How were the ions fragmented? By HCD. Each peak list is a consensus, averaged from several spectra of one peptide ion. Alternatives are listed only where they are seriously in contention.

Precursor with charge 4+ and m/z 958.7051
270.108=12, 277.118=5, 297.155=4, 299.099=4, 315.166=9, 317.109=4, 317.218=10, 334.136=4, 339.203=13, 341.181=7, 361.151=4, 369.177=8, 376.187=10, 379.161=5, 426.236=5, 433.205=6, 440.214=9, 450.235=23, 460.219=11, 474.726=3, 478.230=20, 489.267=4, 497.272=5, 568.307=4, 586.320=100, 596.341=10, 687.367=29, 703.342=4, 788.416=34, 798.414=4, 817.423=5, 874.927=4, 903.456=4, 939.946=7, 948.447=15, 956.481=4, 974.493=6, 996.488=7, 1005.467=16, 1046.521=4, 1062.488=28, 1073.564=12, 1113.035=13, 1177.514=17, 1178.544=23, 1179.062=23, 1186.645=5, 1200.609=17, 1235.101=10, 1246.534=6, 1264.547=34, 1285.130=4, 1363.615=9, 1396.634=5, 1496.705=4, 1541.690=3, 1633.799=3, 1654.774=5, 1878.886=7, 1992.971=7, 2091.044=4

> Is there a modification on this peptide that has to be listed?
Yes, list carbamidomethylation on C14 and carbamidomethylation on C31.

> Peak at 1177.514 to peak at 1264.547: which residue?
gap=87.033; residue=serine (S); residue mass=87.032

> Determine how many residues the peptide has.
Length: 39 residues.

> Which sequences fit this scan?
#1 TGVGYPQLSAVIEC[Carbamidomethyl]ADAAHGLGGMIVSDGGC[Carbamidomethyl]TTPGDVAK (prob. 99%)

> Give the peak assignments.
270.108 [int PGD]; 297.155 [b4-H2O]; 315.166 [b4]; 317.109 [int SDGG]; 317.218 [y3]; 339.203 [int PQL]; 369.177 [int PGDV]; 426.236 [int PQLS]; 440.214 [int PGDVA]; 450.235 [a5]; 460.219 [b5-H2O]; 474.726 [y9++]; 478.230 [b5]; 489.267 [y5]; 497.272 [int PQLSA]; 568.307 [y6-H2O]; 586.320 [y6]; 596.341 [int PQLSAV]; 687.367 [y7]; 703.342 [b7]; 788.416 [y8]; 798.414 [b8-H2O]; 903.456 [b9]; 948.447 [y9]; 956.481 [b10-H2O]; 974.493 [b10]; 1005.467 [y10]; 1062.488 [y11]; 1073.564 [b11]; 1113.035 [b23++]; 1177.514 [y12]; 1186.645 [b12]; 1235.101 [b25++]; 1246.534 [y13-H2O]; 1264.547 [y13]; 1363.615 [y14]

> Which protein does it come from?
GMP reductase (guaC, P60560), residues 192 to 230.

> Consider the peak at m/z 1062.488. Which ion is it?
m/z 1062.488 is y11: the last 11 residues (GGCTTPGDVAK), charge 1+.

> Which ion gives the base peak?
The m/z 586.320 peak is y6, meaning the last 6 residues (PGDVAK), charge 1+.